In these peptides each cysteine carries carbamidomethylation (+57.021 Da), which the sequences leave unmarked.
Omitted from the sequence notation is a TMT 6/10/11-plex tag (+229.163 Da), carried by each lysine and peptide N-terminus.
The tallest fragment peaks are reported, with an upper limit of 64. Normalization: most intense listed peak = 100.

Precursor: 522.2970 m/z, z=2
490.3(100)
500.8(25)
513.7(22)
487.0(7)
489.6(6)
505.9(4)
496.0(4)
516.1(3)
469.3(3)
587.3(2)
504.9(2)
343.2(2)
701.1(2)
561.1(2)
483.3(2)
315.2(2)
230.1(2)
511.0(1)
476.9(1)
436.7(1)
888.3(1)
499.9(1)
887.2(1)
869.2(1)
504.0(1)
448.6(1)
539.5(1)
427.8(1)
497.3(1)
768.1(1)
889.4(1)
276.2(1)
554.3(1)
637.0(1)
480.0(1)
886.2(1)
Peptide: IM[Oxidation]APPGGR (highly likely, 90%)
Mods: oxidation on M2; Elemental formula: C42[13C]4H79N12[15N]O12S; Calculated monoisotopic mass: 1042.5796 Da; Explained intensity: 48%; Protein's organism: Mus musculus; Precursor neutral mass: 1042.579 Da
Matched peaks:
490.3(100) b(2)
500.8(25) n/a
513.7(22) n/a
487.0(7) n/a
489.6(6) n/a
505.9(4) n/a
496.0(4) n/a
516.1(3) n/a
469.3(3) n/a
587.3(2) n/a
504.9(2) n/a
343.2(2) n/a
701.1(2) n/a
561.1(2) n/a
483.3(2) n/a
315.2(2) n/a
230.1(2) n/a
511.0(1) n/a
476.9(1) n/a
436.7(1) n/a
888.3(1) n/a
499.9(1) n/a
887.2(1) n/a
869.2(1) n/a
504.0(1) n/a
448.6(1) n/a
539.5(1) n/a
427.8(1) n/a
497.3(1) n/a
768.1(1) n/a
889.4(1) n/a
276.2(1) n/a
554.3(1) n/a
637.0(1) n/a
480.0(1) n/a
886.2(1) n/a

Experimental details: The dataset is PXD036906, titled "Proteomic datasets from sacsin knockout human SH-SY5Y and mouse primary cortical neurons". Sample organism: Mus musculus. The peptides come from proteins digested with trypsin. The data were collected using CID fragmentation. Fragment masses are of low resolution, good to about 0.5 m/z.